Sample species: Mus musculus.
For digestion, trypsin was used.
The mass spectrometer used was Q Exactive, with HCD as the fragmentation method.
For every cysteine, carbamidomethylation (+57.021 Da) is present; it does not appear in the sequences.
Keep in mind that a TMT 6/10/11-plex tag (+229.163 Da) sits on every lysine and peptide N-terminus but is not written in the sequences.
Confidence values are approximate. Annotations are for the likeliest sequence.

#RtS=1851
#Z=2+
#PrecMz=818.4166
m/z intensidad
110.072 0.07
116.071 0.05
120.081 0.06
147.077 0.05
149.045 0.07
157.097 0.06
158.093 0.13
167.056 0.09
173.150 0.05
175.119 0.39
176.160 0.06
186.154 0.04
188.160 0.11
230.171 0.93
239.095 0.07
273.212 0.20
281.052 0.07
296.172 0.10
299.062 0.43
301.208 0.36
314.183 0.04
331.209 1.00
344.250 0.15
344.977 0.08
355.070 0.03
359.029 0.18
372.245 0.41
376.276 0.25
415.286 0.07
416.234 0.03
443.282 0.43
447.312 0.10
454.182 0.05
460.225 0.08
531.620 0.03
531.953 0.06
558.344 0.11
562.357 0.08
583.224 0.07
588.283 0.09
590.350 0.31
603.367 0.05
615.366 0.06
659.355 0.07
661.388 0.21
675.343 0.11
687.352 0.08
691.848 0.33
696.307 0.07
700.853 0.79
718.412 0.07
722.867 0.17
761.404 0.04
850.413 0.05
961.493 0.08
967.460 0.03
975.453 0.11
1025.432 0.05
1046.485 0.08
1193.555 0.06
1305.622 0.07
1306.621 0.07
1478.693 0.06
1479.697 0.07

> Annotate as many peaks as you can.
120.081 -> immonium F, 157.097 -> internal-GV, 158.093 -> y1-17, 175.119 -> y1, 230.171 -> tag ion, 273.212 -> a1, 301.208 -> b1, 314.183 -> y3-17, 331.209 -> y3, 344.250 -> a2, 372.245 -> b2, 415.286 -> a3, 443.282 -> b3, 562.357 -> a4, 590.350 -> b4, 661.388 -> b5, 675.343 -> y7, 718.412 -> b6, 961.493 -> b9, 975.453 -> y11, 1046.485 -> y12, 1193.555 -> y13, 1305.622 -> b13, 1306.621 -> b13+i

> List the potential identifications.
AAAFAGGGEGATDGVR
Conf.: 0.99

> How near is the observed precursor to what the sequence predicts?
Calculated m/z: 818.4180; error: -1.8 ppm.

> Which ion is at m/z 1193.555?
Identity of m/z 1193.555: y13 - the last 13 residues (FAGGGEGATDGVR), charge 1+.